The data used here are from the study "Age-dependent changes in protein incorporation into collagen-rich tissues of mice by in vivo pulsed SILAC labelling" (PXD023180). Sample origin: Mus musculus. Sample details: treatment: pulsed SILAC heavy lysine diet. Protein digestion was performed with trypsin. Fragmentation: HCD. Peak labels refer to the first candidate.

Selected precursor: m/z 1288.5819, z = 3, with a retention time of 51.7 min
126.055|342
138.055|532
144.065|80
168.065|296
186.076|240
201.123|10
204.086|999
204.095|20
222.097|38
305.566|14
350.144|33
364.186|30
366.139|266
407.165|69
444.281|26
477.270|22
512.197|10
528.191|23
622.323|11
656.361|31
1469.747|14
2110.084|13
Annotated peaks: nothing assigned
Hits: none found